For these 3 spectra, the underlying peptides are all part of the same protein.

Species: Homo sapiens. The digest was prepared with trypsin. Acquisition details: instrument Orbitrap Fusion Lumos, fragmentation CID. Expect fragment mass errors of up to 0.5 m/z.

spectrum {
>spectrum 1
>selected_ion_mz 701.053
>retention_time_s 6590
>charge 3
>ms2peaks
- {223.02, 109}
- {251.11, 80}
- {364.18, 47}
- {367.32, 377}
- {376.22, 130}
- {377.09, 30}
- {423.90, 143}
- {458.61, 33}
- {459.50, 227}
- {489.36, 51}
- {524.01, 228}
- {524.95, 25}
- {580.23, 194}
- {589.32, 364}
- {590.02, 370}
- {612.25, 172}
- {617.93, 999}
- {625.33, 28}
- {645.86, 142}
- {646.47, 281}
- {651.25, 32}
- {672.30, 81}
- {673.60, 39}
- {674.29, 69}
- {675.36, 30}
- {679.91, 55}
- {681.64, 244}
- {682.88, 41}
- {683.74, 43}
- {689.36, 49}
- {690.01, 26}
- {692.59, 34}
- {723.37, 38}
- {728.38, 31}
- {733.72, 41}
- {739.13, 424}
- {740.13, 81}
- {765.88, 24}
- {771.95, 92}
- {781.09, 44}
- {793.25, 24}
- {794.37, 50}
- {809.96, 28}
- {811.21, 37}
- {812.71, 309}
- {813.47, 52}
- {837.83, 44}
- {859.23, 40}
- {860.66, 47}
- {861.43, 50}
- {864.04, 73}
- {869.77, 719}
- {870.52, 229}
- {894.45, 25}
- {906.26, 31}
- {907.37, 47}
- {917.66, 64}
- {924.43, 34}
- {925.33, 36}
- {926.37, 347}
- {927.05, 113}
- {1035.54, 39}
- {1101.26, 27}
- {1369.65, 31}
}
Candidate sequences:
1. SYLNM(ox)DAIMEAIK(tmt)K(tmt) - 99%
Peak assignments:
- 376.22: y1
- 367.32: y2^2
- 423.90: y3^2
- 917.66: y4
- 459.50: y4^2
- 524.01: y5^2
- 589.32: y6^2
- 645.86: y7^2
- 681.64: y8^2
- 739.13: y9^2
- 812.71: y10^2
- 869.77: y11^2
- 580.23: y11^3
- 926.37: y12^2
- 617.93: y12^3
- 251.11: b2
- 364.18: b3
- 625.33: b5
- 811.21: b7
- 924.43: b8
- 793.25: b7-18
- 907.37: b8-17
- 223.02: a2
- 672.30: y13^3 or y8-18^2
- 377.09: y1+i

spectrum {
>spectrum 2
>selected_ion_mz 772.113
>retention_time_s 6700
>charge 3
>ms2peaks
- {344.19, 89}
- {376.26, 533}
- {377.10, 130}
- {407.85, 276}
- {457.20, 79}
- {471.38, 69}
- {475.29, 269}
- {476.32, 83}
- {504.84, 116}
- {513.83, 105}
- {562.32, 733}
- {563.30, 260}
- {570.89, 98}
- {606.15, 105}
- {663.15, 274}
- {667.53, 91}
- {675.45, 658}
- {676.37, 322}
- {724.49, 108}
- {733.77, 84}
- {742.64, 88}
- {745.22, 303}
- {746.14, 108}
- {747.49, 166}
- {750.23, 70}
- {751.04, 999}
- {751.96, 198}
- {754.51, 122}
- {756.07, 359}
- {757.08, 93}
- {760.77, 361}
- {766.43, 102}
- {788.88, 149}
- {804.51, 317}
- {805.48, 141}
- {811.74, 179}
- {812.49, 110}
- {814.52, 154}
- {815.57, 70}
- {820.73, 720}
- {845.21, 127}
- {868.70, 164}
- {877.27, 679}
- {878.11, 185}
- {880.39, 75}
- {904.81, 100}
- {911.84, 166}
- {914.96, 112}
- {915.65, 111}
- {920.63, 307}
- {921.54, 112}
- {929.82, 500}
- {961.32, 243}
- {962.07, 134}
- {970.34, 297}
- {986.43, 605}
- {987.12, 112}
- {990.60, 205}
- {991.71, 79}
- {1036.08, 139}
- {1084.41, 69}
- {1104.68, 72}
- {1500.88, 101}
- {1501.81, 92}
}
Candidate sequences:
1. M(ox)PVIK(tmt)PDIANWELSVK(tmt) - 99%
Peak assignments:
- 376.26: y1
- 475.29: y2
- 562.32: y3
- 675.45: y4
- 804.51: y5
- 990.60: y6
- 1104.68: y7
- 1500.88: y11
- 751.04: y11^2
- 929.82: y12^2
- 986.43: y13^2
- 1036.08: y14^2
- 1084.41: y15^2
- 344.19: b3
- 457.20: b4
- 814.52: b5
- 407.85: b5^2
- 513.83: b7^2
- 606.15: b9^2
- 663.15: b10^2
- 756.07: b11^2
- 820.73: b12^2
- 877.27: b13^2
- 920.63: b14^2
- 970.34: b15^2
- 766.43: precursor-18^3
- 377.10: y1+i
- 476.32: y2+i
- 563.30: y3+i
- 676.37: y4+i
- 805.48: y5+i
- 815.57: b5+i
- 991.71: y6+i
- 1501.81: y11+i

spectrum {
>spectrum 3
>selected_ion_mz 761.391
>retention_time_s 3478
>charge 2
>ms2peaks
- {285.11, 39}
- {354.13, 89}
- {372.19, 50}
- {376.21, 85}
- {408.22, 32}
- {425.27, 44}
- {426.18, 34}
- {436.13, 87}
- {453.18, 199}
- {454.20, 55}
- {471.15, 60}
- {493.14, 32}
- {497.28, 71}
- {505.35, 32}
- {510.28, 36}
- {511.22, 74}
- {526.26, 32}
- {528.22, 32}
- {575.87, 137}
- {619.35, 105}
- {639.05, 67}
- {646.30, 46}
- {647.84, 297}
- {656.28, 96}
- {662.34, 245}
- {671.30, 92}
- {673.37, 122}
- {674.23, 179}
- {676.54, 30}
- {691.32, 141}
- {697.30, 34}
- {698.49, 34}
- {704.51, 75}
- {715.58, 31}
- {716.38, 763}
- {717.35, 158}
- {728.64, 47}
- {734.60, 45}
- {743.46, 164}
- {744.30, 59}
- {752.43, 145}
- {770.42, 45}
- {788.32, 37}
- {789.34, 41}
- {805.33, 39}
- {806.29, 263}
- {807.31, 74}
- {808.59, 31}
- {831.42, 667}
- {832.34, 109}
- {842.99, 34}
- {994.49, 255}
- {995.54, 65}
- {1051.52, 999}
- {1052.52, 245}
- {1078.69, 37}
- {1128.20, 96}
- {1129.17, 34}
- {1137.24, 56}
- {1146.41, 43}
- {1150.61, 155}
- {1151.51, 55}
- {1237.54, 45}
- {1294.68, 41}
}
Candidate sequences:
1. NLGSVGYDPNEK(tmt) - 99%
Peak assignments:
- 376.21: y1
- 505.35: y2
- 619.35: y3
- 716.38: y4
- 831.42: y5
- 994.49: y6
- 1051.52: y7
- 526.26: y7^2
- 1150.61: y8
- 575.87: y8^2
- 1237.54: y9
- 1294.68: y10
- 647.84: y10^2
- 704.51: y11^2
- 285.11: b3
- 372.19: b4
- 471.15: b5
- 528.22: b6
- 691.32: b7
- 806.29: b8
- 1146.41: b11
- 354.13: b4-18
- 453.18: b5-18
- 510.28: b6-18
- 511.22: b6-17
- 673.37: b7-18
- 674.23: b7-17
- 788.32: b8-18
- 789.34: b8-17
- 752.43: precursor-18^2
- 717.35: y4+i
- 807.31: b8+i
- 832.34: y5+i
- 995.54: y6+i
- 1052.52: y7+i
- 1151.51: y8+i

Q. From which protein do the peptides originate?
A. Propionyl-CoA carboxylase alpha chain, mitochondrial (PCCA, P05165).

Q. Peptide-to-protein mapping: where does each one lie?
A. NLGSVGYDPNEK (50-61), SYLNMDAIMEAIKK (120-133), MPVIKPDIANWELSVK (549-564).

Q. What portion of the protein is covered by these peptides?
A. Coverage by residue: 42 of 728 (6%).